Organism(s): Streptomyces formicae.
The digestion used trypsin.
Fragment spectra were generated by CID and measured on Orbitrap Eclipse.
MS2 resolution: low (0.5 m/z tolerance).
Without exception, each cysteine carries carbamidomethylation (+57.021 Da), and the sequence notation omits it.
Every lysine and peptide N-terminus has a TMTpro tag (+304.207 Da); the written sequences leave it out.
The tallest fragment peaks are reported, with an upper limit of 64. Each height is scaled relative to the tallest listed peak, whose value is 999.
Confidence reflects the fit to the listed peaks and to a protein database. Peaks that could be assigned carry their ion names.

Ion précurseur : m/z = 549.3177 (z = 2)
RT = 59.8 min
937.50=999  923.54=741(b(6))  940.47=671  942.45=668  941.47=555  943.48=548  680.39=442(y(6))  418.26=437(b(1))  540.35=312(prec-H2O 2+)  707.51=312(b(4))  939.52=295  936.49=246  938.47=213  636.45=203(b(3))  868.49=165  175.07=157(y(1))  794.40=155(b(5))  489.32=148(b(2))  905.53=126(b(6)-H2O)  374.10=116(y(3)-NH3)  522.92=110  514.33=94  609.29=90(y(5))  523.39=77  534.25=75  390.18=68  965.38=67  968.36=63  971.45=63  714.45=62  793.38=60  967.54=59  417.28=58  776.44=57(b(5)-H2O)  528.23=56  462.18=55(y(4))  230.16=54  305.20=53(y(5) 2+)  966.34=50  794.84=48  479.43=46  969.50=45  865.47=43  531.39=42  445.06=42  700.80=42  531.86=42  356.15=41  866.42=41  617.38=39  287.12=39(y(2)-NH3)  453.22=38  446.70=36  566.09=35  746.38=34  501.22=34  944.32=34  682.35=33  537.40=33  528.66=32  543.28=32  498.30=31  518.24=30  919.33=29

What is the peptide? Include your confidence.
1. IAFASER: very high

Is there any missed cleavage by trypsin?
None.

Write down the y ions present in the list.
y1, y4, y5 and y6.

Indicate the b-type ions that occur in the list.
b1, b2, b3, b4, b5 and b6.